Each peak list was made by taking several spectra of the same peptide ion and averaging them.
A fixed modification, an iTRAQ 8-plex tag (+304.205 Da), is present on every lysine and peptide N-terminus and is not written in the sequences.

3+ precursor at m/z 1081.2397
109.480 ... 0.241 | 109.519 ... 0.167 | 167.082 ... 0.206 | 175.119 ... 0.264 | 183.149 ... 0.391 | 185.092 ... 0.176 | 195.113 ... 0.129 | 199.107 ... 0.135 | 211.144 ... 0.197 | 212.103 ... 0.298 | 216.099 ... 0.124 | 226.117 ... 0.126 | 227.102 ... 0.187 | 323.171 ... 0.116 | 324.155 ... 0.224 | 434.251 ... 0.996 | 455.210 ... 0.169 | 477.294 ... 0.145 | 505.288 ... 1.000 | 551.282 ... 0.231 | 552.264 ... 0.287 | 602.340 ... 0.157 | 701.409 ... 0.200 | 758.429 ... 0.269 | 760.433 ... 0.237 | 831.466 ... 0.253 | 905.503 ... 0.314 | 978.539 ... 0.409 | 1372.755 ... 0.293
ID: EAPVGFTPPQLDPN(deam)TPSPIFAGSTGGLLR
Est. probability: 0.45
Other possibilities: EAPVGFTPPQ(deam)LDPNTPSPIFAGSTGGLLR (0.45)
Ions assigned for the leading candidate:
175.119,y1
760.433,y8
831.466,y9
978.539,y10
1372.755,y14
434.251,b1
505.288,b2
602.340,b3
701.409,b4
758.429,b5
905.503,b6
477.294,a2
167.082,int PS-H2O
183.149,int PI-CO
185.092,int PS
195.113,int PP
199.107,int TP
211.144,int PI
216.099,int AGS
226.117,int PQ
323.171,int PPQ
551.282,int PPQLD

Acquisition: The origin of the sample is Arabidopsis thaliana. The peptide ions were fragmented by HCD.